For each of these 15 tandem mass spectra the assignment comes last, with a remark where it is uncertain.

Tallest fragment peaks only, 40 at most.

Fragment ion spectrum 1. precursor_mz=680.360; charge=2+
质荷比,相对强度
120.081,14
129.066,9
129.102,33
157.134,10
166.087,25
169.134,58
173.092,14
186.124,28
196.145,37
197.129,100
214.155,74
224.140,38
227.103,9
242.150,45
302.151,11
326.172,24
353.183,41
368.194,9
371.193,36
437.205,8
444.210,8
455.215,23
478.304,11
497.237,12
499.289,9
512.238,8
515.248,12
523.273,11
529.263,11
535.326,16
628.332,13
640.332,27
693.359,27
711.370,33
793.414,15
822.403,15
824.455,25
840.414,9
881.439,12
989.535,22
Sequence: QLEPVEEGKALF
Probability: 0.98
Next best: -
Elemental formula: C62H98N14O20 | Bonds covered: 6 of 11 | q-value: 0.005 | Taxon: Caenorhabditis elegans | Order taken from the database: Q1-L2, P4-V5, K9-L11
Peak assignments:
120.081  imm F
166.087  y1+
214.155  a2+
224.140  b2-H2O+
242.150  b2+
326.172  int(EPV)
353.183  b3-H2O+
371.193  b3+
444.210  int(EEGK)
455.215  int(EPVE)
478.304  y4+
512.238  int(PVEEG)
535.326  y5+
640.332  int(PVEEGK)
793.414  y7+
989.535  y9+

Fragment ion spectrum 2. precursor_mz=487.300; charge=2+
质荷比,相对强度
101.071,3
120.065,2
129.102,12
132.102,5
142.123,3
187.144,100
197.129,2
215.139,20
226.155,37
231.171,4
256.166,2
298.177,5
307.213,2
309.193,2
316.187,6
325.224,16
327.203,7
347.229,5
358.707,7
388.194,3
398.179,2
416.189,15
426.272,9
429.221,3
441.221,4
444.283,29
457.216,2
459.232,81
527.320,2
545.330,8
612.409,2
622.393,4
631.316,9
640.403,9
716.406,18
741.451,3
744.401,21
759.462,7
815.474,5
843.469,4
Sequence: LTTLQVSVL
Probability: 0.90
Next best: TITLTPKVT [0.05]
Elemental formula: C44H80N10O14 | Bonds covered: 5 of 8 | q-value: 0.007 | Taxon: Caenorhabditis elegans | Order taken from the database: L1-T2, Q5-S7
Peak assignments, assuming the first:
101.071  imm Q
132.102  y1+
187.144  a2+
197.129  b2-H2O+
215.139  b2+
231.171  y2+
298.177  b3-H2O+
316.187  b3+
527.320  y5-H2O+
545.330  y5+
640.403  y6-H2O+
741.451  y7-H2O+
759.462  y7+

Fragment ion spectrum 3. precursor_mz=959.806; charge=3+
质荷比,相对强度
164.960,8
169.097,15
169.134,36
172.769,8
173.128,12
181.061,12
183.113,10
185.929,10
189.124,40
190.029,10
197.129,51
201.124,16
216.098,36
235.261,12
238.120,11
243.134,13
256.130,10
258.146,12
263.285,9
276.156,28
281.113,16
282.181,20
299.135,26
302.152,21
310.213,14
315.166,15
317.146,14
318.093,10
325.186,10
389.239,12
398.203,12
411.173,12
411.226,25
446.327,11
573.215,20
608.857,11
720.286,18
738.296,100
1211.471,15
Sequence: no reliable match

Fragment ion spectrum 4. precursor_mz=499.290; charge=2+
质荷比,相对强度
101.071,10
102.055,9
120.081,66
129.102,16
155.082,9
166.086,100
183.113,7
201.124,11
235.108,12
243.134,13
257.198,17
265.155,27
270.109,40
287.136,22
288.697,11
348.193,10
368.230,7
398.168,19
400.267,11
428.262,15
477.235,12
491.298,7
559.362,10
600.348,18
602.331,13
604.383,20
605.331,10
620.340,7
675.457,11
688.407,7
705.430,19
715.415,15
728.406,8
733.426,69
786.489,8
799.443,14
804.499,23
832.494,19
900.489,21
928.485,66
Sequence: KKSFLEVF
Probability: 0.90
Next best: -
Elemental formula: C49H76N10O12 | Bonds covered: 5 of 7 | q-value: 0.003 | Taxon: Caenorhabditis elegans | Order taken from the database: S3-F4
Peak assignments:
102.055  imm E
120.081  imm F
166.086  y1+
235.108  int(SF)
243.134  int(LE)
257.198  b2+
265.155  y2+
348.193  int(SFL)
477.235  int(SFLE)
491.298  b4+
604.383  b5+
705.430  a6+
715.415  b6-H2O+
733.426  b6+
804.499  a7+
832.494  b7+

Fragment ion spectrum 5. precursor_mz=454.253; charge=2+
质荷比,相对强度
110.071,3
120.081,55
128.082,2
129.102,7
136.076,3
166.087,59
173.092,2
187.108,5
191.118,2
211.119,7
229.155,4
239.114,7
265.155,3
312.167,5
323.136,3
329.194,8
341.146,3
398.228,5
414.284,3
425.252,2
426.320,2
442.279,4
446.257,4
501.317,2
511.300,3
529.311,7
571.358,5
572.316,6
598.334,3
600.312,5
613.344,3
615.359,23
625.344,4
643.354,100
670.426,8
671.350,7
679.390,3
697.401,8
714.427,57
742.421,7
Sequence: ATRISNVF
Probability: 0.95
Next best: -
Elemental formula: C40H66N12O12 | Bonds covered: 6 of 7 | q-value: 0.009 | Taxon: Caenorhabditis elegans | Order taken from the database: A1-T2
Peak assignments:
120.081  imm F
166.087  y1+
173.092  b2+
265.155  y2+
312.167  b3-NH3+
329.194  b3+
414.284  a4+
425.252  b4-NH3+
442.279  b4+
501.317  a5+
511.300  b5-H2O+
529.311  b5+
615.359  a6+
625.344  b6-H2O+
643.354  b6+
714.427  a7+
742.421  b7+

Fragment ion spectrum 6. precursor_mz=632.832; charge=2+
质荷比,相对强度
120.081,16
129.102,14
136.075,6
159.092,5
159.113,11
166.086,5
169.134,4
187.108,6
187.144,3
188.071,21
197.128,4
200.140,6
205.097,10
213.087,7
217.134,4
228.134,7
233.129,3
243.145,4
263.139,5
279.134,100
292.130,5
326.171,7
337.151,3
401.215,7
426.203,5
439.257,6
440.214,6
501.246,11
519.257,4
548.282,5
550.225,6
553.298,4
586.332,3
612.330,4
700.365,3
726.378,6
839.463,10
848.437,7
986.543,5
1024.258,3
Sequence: SAKNPDLLFPY
Probability: 0.90
Next best: -
Elemental formula: C60H89N13O17 | Bonds covered: 4 of 10 | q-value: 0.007 | Taxon: Caenorhabditis elegans | Order taken from the database: S1-N4, P5-L7, P10-Y11
Peak assignments:
120.081  imm F
136.075  imm Y
200.140  int(AK)
213.087  int(PD)
243.145  int(KN)
279.134  y2+
326.171  int(PDL)
401.215  b4+
426.203  y3+
439.257  int(PDLL)
440.214  int(NPDL)
726.378  b7+
839.463  b8+

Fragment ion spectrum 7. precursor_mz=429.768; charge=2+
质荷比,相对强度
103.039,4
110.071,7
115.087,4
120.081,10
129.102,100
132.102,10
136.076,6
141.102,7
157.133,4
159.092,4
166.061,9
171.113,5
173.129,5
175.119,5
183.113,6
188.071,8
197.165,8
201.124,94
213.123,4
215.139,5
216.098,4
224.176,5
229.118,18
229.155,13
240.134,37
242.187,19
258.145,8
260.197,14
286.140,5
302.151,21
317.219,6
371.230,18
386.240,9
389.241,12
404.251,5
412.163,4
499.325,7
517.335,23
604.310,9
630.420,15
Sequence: LDLKEKL
Probability: 0.25
Next best: LDIKEKL [0.25]; IDIKEKL [0.25]; LDKLEKL [0.20]
Peak assignments, assuming the first:
132.102  y1+
201.124  a2+
229.118  b2+
242.187  y2-H2O+
260.197  y2+
371.230  y3-H2O+
386.240  int(KEK)
389.241  y3+
499.325  y4-H2O+
517.335  y4+
630.420  y5+

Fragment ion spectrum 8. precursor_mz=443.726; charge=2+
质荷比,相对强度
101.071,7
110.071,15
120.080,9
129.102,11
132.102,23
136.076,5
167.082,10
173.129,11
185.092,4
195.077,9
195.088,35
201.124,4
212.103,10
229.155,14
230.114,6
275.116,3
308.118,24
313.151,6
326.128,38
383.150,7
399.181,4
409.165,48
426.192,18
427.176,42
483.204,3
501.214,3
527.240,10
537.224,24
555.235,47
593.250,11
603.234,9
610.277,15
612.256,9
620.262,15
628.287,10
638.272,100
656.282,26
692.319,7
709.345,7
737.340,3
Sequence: HGMTQTVL
Probability: 0.95
Next best: -
Elemental formula: C37H63N11O12S | Bonds covered: 6 of 7 | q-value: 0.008 | Taxon: Caenorhabditis elegans | Order taken from the database: H1-G2
Peak assignments:
101.071  imm Q
110.071  imm H
132.102  y1+
173.129  int(TV-CO)
195.088  b2+
201.124  int(TV)
212.103  int(TQ-H2O)
230.114  int(TQ)
308.118  b3-H2O+
326.128  b3+
399.181  a4+
409.165  b4-H2O+
427.176  b4+
527.240  a5+
537.224  b5-H2O+
555.235  b5+
628.287  a6+
638.272  b6-H2O+
656.282  b6+
737.340  b7-H2O+

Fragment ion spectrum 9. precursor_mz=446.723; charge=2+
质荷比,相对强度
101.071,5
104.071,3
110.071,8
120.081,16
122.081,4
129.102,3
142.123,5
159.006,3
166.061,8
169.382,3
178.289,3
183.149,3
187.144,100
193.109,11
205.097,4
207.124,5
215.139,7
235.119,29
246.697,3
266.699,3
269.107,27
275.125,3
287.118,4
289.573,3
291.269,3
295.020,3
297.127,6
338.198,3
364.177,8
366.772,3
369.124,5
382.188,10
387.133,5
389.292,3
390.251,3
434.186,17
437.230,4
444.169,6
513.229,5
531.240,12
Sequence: TLFPHMF
Probability: 0.85
Next best: other [0.15]
Elemental formula: C44H61N9O9S | Bonds covered: 4 of 6 | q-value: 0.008 | Taxon: Caenorhabditis elegans | Order taken from the database: T1-L2, M6-F7
Peak assignments:
110.071  imm H
120.081  imm F
187.144  a2+
207.124  int(PH-CO)
215.139  b2+
235.119  int(PH)
269.107  int(HM)
297.127  y2+
382.188  int(FPH)
434.186  y3+
513.229  y4-H2O+
531.240  y4+

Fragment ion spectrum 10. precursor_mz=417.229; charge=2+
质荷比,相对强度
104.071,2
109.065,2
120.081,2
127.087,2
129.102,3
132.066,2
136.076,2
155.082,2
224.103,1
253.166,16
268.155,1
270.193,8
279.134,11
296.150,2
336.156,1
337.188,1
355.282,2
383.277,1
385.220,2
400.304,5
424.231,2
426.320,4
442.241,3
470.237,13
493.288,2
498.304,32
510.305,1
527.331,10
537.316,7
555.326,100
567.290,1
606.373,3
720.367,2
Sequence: IRIDGPY
Probability: 0.85
Next best: other [0.15]
Elemental formula: C38H60N10O11 | Bonds covered: 5 of 6 | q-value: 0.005 | Taxon: Caenorhabditis elegans | Order taken from the database: P6-Y7
Peak assignments:
127.087  int(GP-CO)
136.076  imm Y
155.082  int(GP)
253.166  b2-NH3+
270.193  b2+
279.134  y2+
336.156  y3+
355.282  a3+
383.277  b3+
385.220  int(RID)
442.241  int(RIDG)
498.304  b4+
527.331  a5+
537.316  b5-H2O+
555.326  b5+
720.367  y6+

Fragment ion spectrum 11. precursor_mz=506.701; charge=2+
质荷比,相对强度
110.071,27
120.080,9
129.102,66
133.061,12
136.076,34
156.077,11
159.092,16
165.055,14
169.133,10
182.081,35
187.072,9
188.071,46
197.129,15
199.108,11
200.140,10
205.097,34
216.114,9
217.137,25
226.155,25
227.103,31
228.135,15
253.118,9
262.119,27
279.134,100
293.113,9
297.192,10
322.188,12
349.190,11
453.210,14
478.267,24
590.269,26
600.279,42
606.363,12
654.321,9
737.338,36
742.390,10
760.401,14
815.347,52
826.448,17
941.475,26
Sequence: DC(+57.02)HYDRF
Probability: 0.55
Next best: other [0.45]
Peak assignments:
110.071  imm H
120.080  imm F
136.076  imm Y
322.188  y2+
600.279  y4+
737.338  y5+

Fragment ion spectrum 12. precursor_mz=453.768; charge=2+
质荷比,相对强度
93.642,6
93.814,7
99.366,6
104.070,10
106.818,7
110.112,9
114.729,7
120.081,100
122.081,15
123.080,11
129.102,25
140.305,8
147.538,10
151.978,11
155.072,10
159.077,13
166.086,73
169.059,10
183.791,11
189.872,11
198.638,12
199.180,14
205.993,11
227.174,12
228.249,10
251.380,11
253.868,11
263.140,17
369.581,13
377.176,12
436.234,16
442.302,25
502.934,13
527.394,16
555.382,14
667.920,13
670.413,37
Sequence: KLSLIDAF
Probability: 0.85
Next best: other [0.15]
Elemental formula: C43H71N9O12 | Bonds covered: 4 of 7 | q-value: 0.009 | Taxon: Caenorhabditis elegans | Order taken from the database: K1-L4
Peak assignments:
120.081  imm F
166.086  y1+
199.180  int(LI-CO)
227.174  int(LI)
442.302  b4+
527.394  a5+
555.382  b5+
670.413  b6+

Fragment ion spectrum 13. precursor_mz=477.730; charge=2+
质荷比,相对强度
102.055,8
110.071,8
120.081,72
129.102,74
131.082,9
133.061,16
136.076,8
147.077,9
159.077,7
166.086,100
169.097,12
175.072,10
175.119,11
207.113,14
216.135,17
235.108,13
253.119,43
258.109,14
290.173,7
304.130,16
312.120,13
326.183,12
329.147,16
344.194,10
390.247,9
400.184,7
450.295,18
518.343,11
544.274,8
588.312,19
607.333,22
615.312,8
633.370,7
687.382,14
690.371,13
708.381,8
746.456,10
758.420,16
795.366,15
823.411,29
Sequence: SKQEAASSF
Probability: 0.95
Next best: -
Elemental formula: C40H63N11O16 | Bonds covered: 6 of 8 | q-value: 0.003 | Taxon: Caenorhabditis elegans | Order taken from the database: S1-K2, E4-A5
Peak assignments:
102.055  imm E
120.081  imm F
166.086  y1+
216.135  b2+
235.108  y2-H2O+
253.119  y2+
326.183  b3-H2O+
329.147  int(QEA)
344.194  b3+
400.184  int(QEAA)
544.274  b5+
615.312  b6+

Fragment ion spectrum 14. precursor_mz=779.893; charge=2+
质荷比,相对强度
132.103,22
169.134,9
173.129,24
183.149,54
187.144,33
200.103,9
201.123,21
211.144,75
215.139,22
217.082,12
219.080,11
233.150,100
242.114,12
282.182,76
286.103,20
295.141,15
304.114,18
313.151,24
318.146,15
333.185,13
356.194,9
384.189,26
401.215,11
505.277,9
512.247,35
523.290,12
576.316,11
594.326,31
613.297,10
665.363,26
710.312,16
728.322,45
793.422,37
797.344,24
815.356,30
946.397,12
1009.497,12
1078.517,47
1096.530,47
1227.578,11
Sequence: none found

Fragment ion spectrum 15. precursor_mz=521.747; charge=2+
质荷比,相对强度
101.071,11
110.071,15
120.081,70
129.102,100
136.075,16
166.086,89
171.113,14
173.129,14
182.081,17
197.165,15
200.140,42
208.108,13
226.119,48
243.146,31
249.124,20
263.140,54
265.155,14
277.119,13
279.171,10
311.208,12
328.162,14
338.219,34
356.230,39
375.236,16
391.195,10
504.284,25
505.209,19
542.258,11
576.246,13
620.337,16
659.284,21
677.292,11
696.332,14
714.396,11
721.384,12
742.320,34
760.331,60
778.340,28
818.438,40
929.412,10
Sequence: KNM(+15.99)DATTVF
Probability: 0.98
Next best: -
Elemental formula: C44H71N11O16S | Bonds covered: 6 of 8 | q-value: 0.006 | Taxon: Caenorhabditis elegans | Order taken from the database: K1-N2, M3-D4
Peak assignments:
120.081  imm F
166.086  y1+
226.119  b2-NH3+
243.146  b2+
265.155  y2+
505.209  b4+
576.246  b5+
659.284  b6-H2O+
677.292  b6+
760.331  b7-H2O+
778.340  b7+

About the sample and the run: The sample was sourced from Caenorhabditis elegans. The proteins underwent chymotrypsin digestion.